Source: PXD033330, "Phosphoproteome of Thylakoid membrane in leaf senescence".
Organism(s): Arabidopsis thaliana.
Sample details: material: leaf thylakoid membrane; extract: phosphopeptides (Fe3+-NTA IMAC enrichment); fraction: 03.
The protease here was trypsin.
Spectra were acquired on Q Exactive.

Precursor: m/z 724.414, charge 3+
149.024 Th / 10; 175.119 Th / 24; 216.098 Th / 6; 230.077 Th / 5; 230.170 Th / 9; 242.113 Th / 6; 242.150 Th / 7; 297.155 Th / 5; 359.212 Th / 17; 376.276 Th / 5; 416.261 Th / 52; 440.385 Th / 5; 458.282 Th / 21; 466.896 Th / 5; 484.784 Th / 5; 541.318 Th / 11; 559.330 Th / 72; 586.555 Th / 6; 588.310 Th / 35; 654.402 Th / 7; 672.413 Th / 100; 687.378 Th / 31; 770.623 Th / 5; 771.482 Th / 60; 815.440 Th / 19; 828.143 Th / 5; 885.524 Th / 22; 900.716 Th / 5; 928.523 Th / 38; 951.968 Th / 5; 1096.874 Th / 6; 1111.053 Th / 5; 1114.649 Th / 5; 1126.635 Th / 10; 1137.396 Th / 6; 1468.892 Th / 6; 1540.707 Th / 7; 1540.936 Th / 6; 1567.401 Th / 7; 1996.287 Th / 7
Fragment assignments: 175.119 y1; 216.098 internal NT; 230.077 internal GDG; 230.170 tag ion; 242.150 internal LQ; 359.212 b1; 416.261 y4; 458.282 b2; 541.318 b3-18; 559.330 b3; 588.310 y6; 654.402 b4-18; 672.413 b4; 687.378 y7; 771.482 b5; 815.440 y8; 885.524 b6; 928.523 y9; 1126.635 b9-18
ID: (tmt)-EVTIVNTGTVLQVGDGIAR [99%]
Modified residues: a TMT 6/10/11-plex tag on the N-terminus; Monoisotopic mass: 2170.2160 Da; Intensity explained: 82%; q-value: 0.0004; Source protein: ATP synthase subunit alpha, chloroplastic (atpA, P56757); Location: 23-41